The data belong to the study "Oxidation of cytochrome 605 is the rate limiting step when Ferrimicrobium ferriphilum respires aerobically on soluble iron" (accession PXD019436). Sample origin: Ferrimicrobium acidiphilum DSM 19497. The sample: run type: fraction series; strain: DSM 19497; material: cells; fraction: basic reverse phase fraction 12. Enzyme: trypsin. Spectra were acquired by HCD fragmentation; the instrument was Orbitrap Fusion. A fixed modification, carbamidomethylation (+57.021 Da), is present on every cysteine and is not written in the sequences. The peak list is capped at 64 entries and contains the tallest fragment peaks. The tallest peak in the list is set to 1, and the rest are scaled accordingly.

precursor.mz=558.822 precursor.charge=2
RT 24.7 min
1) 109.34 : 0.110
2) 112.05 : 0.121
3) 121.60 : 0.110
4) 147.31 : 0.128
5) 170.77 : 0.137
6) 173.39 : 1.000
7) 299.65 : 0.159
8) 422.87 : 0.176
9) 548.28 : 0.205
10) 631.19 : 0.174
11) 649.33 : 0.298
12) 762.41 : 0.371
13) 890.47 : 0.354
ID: LLQLTSNTAR
How sure: 90%
Lower-ranked matches: none
Mods: none | Elemental formula: C47H85N15O16 | Intensity explained: 37% | Cleavages seen: 4 of 9 | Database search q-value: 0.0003 | Organism: Ferrimicrobium acidiphilum | Observed mass: 1115.629 Da | Peptide ends: one end was not made by the enzyme
Peak assignments:
1) 109.34 : 0.110 ?
2) 112.05 : 0.121 ?
3) 121.60 : 0.110 ?
4) 147.31 : 0.128 ?
5) 170.77 : 0.137 ?
6) 173.39 : 1.000 ?
7) 299.65 : 0.159 ?
8) 422.87 : 0.176 ?
9) 548.28 : 0.205 y5
10) 631.19 : 0.174 ?
11) 649.33 : 0.298 y6
12) 762.41 : 0.371 y7
13) 890.47 : 0.354 y8